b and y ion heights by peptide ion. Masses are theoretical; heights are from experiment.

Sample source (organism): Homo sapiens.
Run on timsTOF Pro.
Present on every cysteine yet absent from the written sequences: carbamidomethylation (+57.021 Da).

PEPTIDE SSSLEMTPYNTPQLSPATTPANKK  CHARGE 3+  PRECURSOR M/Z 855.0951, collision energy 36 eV
• 375.187 : 0.533 [b4]
• 389.251 : 0.894 [y3]
• 464.267 : 1.000 [y9 2+]
• 504.230 : 0.434 [b5]
• 557.341 : 0.451 [y5]
• 635.271 : 0.451 [b6]
• 658.388 : 0.533 [y6]
• 676.880 : 1.000 [y13 2+]
• 736.318 : 0.394 [b7]
• 830.473 : 0.558 [y8]
• 865.957 : 0.976 [y16 2+]
• 914.484 : 0.697 [y17 2+]
• 927.526 : 0.508 [y9]
• 965.007 : 0.820 [y18 2+]
• 1014.558 : 0.213 [y10]
• 1030.528 : 0.271 [y19 2+]
• 1095.049 : 0.434 [y20 2+]
• 1110.477 : 0.188 [b10]
• 1127.642 : 0.353 [y11]
• 1211.525 : 0.631 [b11]
• 1352.753 : 0.894 [y13]

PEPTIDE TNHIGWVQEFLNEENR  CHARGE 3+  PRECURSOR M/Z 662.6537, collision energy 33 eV
• 353.157 : 0.163 [b3]
• 418.204 : 0.337 [y3]
• 461.225 : 1.000 [y7 2+]
• 466.241 : 0.603 [b4]
• 468.738 : 0.572 [b8 2+]
• 523.262 : 0.458 [b5]
• 533.259 : 0.331 [b9 2+]
• 547.247 : 0.494 [y4]
• 661.290 : 0.832 [y5]
• 709.342 : 0.452 [b6]
• 774.374 : 0.452 [y6]
• 808.410 : 0.422 [b7]
• 921.442 : 0.645 [y7]
• 936.469 : 0.392 [b8]
• 1050.485 : 0.476 [y8]
• 1065.511 : 0.470 [b9]
• 1212.580 : 0.301 [b10]

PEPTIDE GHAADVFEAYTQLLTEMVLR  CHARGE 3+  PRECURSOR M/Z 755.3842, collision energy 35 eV
• 288.203 : 0.740 [y2]
• 337.162 : 0.399 [b4]
• 374.705 : 0.389 [y6 2+]
• 387.271 : 0.586 [y3]
• 414.188 : 0.625 [b8 2+]
• 449.706 : 0.380 [b9 2+]
• 452.189 : 0.370 [b5]
• 487.789 : 0.610 [y8 2+]
• 518.312 : 0.312 [y4]
• 531.238 : 0.635 [b10 2+]
• 551.257 : 0.817 [b6]
• 551.818 : 0.543 [y9 2+]
• 581.762 : 0.601 [b11 2+]
• 602.342 : 0.111 [y10 2+]
• 645.791 : 0.423 [b12 2+]
• 647.354 : 0.654 [y5]
• 698.326 : 0.539 [b7]
• 702.333 : 0.481 [b13 2+]
• 748.402 : 1.000 [y6]
• 809.399 : 0.389 [b15 2+]
• 827.368 : 0.365 [b8]
• 861.486 : 0.567 [y7]
• 873.920 : 0.399 [b16 2+]
• 898.405 : 0.582 [b9]
• 974.570 : 0.515 [y8]
• 1061.469 : 0.827 [b10]
• 1102.629 : 0.654 [y9]
• 1162.516 : 0.380 [b11]
• 1203.677 : 0.289 [y10]
• 1290.575 : 0.168 [b12]
• 1403.659 : 0.115 [b13]

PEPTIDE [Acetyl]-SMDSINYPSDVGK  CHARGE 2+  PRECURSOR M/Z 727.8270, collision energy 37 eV
• 303.203 : 0.621 [y3]
• 376.117 : 1.000 [b3]
• 576.233 : 0.869 [b5]
• 1037.424 : 0.503 [b9]
• 1079.537 : 0.701 [y10]
• 1152.451 : 0.365 [b10]
• 1194.564 : 0.343 [y11]
• 1251.520 : 0.066 [b11]

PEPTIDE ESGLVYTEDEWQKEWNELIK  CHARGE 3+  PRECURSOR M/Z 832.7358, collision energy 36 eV
• 373.281 : 0.388 [y3]
• 387.187 : 0.818 [b4]
• 486.256 : 0.653 [b5]
• 502.324 : 0.595 [y4]
• 594.325 : 0.901 [y9 2+]
• 616.366 : 0.240 [y5]
• 750.367 : 0.198 [b7]
• 751.886 : 0.802 [y11 2+]
• 802.446 : 0.620 [y6]
• 873.920 : 0.711 [y13 2+]
• 879.409 : 0.248 [b8]
• 924.444 : 0.521 [y14 2+]
• 931.488 : 0.512 [y7]
• 1005.976 : 0.711 [y15 2+]
• 1055.510 : 1.000 [y16 2+]
• 1059.583 : 0.545 [y8]
• 1140.563 : 0.917 [y18 2+]
• 1184.079 : 0.834 [y19 2+]